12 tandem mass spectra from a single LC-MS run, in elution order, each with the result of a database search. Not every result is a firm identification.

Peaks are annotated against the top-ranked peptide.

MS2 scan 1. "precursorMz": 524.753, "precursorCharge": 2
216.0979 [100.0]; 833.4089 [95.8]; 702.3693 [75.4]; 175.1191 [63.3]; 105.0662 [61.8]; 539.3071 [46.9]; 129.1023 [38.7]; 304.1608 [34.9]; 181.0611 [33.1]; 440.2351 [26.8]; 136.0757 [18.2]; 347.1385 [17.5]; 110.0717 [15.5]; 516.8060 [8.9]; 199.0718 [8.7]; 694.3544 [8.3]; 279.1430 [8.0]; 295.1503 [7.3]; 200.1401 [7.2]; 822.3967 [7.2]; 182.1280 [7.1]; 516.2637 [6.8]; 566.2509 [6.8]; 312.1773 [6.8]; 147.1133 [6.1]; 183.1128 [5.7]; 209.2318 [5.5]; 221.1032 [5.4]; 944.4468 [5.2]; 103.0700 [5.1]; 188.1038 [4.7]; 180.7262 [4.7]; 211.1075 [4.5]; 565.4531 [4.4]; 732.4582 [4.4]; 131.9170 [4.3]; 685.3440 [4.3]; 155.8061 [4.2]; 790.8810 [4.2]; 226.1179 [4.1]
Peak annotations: 110.0717 is imm. H; 136.0757 is imm. Y; 175.1191 is y1; 188.1038 is a2; 199.0718 is b2-NH3; 216.0979 is b2; 295.1503 is y2-NH3; 312.1773 is y2; 347.1385 is b3; 440.2351 is y3; 539.3071 is y4; 685.3440 is y5-NH3; 702.3693 is y5; 833.4089 is y6; 944.4468 is y7-NH3
Putative peptide: SQMYVQHR
Conf.: 0.99
PTMs: none
Intensity explained: 63%

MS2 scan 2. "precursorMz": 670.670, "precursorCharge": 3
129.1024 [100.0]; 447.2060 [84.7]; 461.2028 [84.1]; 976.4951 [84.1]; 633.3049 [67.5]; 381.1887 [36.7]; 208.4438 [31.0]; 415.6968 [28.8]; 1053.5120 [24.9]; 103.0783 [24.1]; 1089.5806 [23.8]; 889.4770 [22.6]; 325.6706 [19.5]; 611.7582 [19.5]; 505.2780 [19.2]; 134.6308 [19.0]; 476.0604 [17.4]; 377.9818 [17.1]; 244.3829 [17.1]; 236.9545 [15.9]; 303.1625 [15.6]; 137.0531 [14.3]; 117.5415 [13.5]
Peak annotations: 381.1887 is b6²⁺; 461.2028 is b7²⁺; 633.3049 is b5; 889.4770 is y7; 976.4951 is y8; 1089.5806 is y9
Putative peptide: (pyro)-QRVEHQC(cam)LSSEELKQR
Conf.: 0.90
PTMs: cyclisation to pyroglutamate on the N-terminus and carbamidomethylation on C7
Intensity explained: 40%

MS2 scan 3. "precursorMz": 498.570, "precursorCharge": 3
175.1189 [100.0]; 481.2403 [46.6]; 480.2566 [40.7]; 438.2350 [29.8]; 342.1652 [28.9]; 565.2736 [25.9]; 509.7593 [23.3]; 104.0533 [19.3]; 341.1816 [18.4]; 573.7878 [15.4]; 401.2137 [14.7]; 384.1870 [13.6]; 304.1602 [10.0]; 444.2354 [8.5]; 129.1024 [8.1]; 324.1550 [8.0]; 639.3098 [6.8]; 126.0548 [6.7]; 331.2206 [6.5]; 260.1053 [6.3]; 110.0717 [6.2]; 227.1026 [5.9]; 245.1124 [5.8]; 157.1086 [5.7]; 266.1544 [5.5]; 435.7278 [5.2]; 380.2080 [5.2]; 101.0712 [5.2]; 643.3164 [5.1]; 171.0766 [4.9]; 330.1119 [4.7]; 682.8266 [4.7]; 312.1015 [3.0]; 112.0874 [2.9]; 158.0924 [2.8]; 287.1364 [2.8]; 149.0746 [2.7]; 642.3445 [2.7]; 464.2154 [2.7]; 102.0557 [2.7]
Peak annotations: 101.0712 is imm. Q; 102.0557 is a1; 104.0533 is imm. M; 112.0874 is imm. R-NH3; 157.1086 is y1-H2O; 158.0924 is y1-NH3; 175.1189 is y1; 260.1053 is MQ internal; 266.1544 is y4²⁺; 330.1119 is b3-H2O; 331.2206 is y2; 380.2080 is y6²⁺; 435.7278 is y7-NH3²⁺; 444.2354 is y7²⁺; 509.7593 is y8²⁺; 565.2736 is y9-NH3²⁺; 573.7878 is y9²⁺; 639.3098 is y10²⁺; 643.3164 is y5-NH3; 682.8266 is y11²⁺
Putative peptide: ESMQMQVEAERR
Conf.: 0.90
PTMs: none
Intensity explained: 50%

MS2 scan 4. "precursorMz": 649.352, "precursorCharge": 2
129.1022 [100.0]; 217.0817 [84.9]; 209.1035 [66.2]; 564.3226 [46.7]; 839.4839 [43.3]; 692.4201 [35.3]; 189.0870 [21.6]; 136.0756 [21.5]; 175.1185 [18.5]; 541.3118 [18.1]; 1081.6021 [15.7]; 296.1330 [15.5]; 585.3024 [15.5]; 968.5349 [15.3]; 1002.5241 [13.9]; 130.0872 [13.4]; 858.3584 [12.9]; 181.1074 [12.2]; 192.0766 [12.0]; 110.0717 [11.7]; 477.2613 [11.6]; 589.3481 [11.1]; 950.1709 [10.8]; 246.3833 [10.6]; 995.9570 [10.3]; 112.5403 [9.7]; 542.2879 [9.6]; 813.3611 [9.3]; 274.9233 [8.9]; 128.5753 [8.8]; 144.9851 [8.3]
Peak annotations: 129.1022 is y1-H2O; 130.0872 is y1-NH3; 189.0870 is a2; 217.0817 is b2; 541.3118 is y8²⁺; 564.3226 is y4; 692.4201 is y5; 839.4839 is y6; 968.5349 is y7; 1081.6021 is y8
Putative peptide: SELEFKFNRK
Conf.: 0.99
PTMs: none
Intensity explained: 56%

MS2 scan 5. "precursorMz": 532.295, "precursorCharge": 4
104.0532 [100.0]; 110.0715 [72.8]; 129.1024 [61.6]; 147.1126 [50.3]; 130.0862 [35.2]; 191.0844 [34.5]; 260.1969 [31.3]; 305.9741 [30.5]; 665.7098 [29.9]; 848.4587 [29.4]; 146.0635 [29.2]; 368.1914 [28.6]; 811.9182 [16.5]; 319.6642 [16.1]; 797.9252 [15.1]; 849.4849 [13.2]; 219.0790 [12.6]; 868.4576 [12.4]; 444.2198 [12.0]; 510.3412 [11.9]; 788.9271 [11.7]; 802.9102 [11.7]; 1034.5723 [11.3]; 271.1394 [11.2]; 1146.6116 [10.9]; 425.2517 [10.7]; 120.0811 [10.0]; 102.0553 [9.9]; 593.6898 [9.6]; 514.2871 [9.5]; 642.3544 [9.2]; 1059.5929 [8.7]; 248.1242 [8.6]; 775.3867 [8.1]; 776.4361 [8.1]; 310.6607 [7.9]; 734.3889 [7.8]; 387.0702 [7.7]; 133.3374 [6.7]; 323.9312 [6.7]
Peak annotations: 102.0553 is imm. E; 104.0532 is imm. M; 110.0715 is imm. H; 129.1024 is y1-H2O; 130.0862 is y1-NH3; 147.1126 is y1; 191.0844 is a2; 219.0790 is b2; 260.1969 is y2; 425.2517 is y7²⁺; 444.2198 is SEAR internal; 510.3412 is y4; 593.6898 is y16³⁺; 665.7098 is y18³⁺; 849.4849 is y7; 1034.5723 is y9
Putative peptide: MSEARPPPLLGQHTTHILK
Conf.: 0.90
PTMs: none
Intensity explained: 61%

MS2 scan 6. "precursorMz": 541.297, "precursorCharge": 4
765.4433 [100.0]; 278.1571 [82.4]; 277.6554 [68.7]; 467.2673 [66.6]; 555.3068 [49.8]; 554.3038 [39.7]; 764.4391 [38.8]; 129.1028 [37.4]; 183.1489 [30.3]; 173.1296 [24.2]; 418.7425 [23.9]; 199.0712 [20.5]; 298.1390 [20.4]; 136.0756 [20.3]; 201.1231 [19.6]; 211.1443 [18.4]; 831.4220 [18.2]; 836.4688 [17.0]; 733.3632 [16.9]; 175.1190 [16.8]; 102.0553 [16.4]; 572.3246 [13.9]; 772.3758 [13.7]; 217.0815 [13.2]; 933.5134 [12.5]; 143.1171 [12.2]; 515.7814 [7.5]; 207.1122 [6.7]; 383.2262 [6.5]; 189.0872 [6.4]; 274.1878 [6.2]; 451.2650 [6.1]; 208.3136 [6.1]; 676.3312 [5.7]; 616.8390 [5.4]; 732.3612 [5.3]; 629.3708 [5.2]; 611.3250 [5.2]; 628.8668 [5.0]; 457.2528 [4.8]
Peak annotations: 102.0553 is imm. E; 175.1190 is y1; 274.1878 is y2; 418.7425 is y7²⁺; 467.2673 is y8²⁺; 611.3250 is y5; 616.8390 is y11²⁺; 831.4220 is b7; 836.4688 is y7; 933.5134 is y8
Putative peptide: KPFSIEEVEVAPPKAHEVR
Conf.: 0.90
PTMs: none
Intensity explained: 21%

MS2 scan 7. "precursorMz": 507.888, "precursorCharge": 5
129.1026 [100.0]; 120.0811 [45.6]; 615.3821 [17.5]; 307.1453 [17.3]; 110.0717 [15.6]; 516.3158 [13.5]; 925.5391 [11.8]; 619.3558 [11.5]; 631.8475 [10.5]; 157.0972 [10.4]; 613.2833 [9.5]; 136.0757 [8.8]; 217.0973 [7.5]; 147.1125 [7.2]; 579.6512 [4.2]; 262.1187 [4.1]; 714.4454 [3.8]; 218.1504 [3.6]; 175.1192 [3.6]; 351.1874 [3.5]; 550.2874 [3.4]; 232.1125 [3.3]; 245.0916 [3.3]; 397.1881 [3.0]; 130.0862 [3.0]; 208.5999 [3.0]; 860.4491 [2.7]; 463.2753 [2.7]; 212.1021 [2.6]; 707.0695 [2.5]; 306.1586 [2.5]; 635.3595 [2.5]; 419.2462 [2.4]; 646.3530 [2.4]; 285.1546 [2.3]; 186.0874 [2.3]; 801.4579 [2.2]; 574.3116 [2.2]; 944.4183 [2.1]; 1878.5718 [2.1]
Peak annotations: 110.0717 is imm. H; 120.0811 is imm. F; 129.1026 is a2; 130.0862 is y1-NH3; 147.1125 is y1; 157.0972 is b2; 186.0874 is GQ internal; 212.1021 is PN internal; 218.1504 is y2; 262.1187 is FN internal; 285.1546 is VGQ internal; 463.2753 is y9²⁺; 516.3158 is y5; 615.3821 is y6; 635.3595 is y12²⁺; 714.4454 is y7; 801.4579 is y15-NH3²⁺; 860.4491 is b9; 925.5391 is y9
Putative peptide: GVFNSGLKGGVHLTKDPNVVGQLAK
Conf.: 0.90
PTMs: none
Intensity explained: 70%

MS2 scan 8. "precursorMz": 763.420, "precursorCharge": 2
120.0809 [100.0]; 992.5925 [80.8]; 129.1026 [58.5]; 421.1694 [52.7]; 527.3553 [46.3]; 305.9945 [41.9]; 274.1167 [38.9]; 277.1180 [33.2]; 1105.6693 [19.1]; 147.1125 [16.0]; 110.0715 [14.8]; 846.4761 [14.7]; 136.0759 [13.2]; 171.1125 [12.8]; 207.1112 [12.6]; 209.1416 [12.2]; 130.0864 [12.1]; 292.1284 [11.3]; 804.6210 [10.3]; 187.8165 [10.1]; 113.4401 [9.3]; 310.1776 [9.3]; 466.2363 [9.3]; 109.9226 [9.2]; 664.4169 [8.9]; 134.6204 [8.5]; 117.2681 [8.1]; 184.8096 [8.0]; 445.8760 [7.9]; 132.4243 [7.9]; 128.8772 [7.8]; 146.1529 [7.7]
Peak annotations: 110.0715 is imm. H; 120.0809 is imm. F; 129.1026 is y1-H2O; 130.0864 is y1-NH3; 147.1125 is y1; 171.1125 is IG internal; 274.1167 is b3-H2O; 277.1180 is FE internal; 292.1284 is b3; 421.1694 is b4; 527.3553 is y5; 664.4169 is y6; 992.5925 is y10; 1105.6693 is y11
Putative peptide: GSFEIGGTIHPVAIK
Conf.: 0.90
PTMs: none
Intensity explained: 71%

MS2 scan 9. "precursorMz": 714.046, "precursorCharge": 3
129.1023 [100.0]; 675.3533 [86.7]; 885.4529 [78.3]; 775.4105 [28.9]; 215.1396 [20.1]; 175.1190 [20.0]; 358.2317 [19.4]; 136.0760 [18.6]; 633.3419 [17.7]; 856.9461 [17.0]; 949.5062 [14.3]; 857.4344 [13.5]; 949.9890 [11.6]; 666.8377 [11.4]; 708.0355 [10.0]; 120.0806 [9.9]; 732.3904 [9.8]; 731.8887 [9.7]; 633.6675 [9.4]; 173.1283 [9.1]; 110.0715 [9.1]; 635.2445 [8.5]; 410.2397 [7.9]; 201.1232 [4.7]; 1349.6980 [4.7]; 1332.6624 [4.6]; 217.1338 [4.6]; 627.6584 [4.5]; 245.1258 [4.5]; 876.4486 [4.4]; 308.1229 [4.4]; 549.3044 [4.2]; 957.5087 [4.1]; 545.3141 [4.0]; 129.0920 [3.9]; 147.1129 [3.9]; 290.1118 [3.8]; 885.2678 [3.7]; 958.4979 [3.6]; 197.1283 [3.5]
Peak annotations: 120.0806 is imm. F; 136.0760 is imm. Y; 173.1283 is SI-CO internal; 175.1190 is y1; 201.1232 is SI internal; 215.1396 is a2; 217.1338 is PF-CO internal; 245.1258 is PF internal; 290.1118 is GYS-H2O internal; 308.1229 is GYS internal; 358.2317 is y6²⁺; 410.2397 is b4-H2O; 635.2445 is PFMGSD internal; 666.8377 is y12-NH3²⁺; 675.3533 is y12²⁺; 708.0355 is precursor-H2O³⁺; 731.8887 is y13²⁺; 732.3904 is y13²⁺ isotope; 775.4105 is y14²⁺; 856.9461 is y15²⁺; 876.4486 is y16-H2O²⁺; 885.4529 is y16²⁺; 949.5062 is y17²⁺; 957.5087 is y9-NH3; 1332.6624 is y12-NH3; 1349.6980 is y12
Putative peptide: ELKGYSIPFMGSDVSVVRR
Conf.: 0.90
PTMs: none
Intensity explained: 69%

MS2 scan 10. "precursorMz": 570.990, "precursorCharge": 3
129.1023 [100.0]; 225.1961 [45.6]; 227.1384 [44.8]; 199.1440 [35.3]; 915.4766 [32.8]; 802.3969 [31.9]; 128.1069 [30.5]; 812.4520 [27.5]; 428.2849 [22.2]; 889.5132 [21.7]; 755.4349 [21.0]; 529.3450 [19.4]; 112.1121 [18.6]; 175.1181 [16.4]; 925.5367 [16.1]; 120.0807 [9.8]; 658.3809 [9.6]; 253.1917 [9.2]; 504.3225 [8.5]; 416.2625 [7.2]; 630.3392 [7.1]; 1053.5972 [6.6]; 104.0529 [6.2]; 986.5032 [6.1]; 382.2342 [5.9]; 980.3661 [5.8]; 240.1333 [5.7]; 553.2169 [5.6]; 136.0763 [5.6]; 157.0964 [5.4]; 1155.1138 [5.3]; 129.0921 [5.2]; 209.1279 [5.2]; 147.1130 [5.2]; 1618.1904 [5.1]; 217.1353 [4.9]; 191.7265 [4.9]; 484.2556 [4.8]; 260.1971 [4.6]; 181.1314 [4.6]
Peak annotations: 104.0529 is imm. M; 129.1023 is a2; 157.0964 is b2; 175.1181 is y1; 416.2625 is y3; 529.3450 is y4; 658.3809 is y5; 755.4349 is y6; 812.4520 is y7; 925.5367 is y8; 1053.5972 is b10
Putative peptide: GVMEKLQLGPEILQR
Conf.: 0.99
PTMs: none
Intensity explained: 37%

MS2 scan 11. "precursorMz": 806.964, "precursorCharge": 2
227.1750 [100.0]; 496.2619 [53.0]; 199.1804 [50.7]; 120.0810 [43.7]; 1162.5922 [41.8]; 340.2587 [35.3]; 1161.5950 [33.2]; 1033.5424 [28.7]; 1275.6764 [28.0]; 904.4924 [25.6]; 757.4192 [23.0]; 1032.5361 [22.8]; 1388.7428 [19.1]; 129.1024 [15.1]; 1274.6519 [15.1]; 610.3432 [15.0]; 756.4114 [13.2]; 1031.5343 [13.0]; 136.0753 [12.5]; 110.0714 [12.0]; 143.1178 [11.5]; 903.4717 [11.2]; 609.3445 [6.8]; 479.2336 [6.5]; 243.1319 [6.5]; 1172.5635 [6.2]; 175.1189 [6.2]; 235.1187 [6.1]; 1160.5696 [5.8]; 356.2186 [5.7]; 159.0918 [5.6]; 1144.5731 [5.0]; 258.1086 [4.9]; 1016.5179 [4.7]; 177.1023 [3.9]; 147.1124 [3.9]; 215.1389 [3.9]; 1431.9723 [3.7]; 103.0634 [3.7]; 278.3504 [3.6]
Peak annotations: 110.0714 is imm. H; 120.0810 is imm. F; 175.1189 is y1; 199.1804 is a2; 215.1389 is LE-CO internal; 227.1750 is b2; 235.1187 is PH internal; 243.1319 is LE internal; 258.1086 is EQ internal; 340.2587 is b3; 356.2186 is LLE internal; 479.2336 is y4-NH3; 496.2619 is y4; 609.3445 is y5; 756.4114 is y6; 903.4717 is y7; 1031.5343 is y8; 1160.5696 is y9
Putative peptide: ILLLEQFFLPHSR
Conf.: 0.99
PTMs: none
Intensity explained: 54%

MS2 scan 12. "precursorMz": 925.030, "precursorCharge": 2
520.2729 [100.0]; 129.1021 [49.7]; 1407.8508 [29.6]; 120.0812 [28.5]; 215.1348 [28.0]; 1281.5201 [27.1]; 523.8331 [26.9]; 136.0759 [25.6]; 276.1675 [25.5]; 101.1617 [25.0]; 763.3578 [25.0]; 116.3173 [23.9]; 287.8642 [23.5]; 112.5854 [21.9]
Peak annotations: 120.0812 is imm. F; 129.1021 is y1-H2O; 276.1675 is b2; 520.2729 is y4
Putative peptide: KFSLDALITNILPFEK
Conf.: 0.60

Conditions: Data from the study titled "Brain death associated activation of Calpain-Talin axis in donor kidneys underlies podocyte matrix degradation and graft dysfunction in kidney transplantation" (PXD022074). Sample origin: Homo sapiens. Biopsies homogenised in RIPA with inhibitors; pools of five per outcome separated by SDS-PAGE, lanes cut into horizontal slices, in-gel reduction, alkylation and trypsin digestion; nano-UHPLC-MS/MS on Q Exactive HF, label-free. Recorded for this sample: run type: fraction series; material: kidney cortex biopsy, pooled; fraction: gel slice 15. Protein digestion was performed with trypsin. Recorded on Q Exactive HF.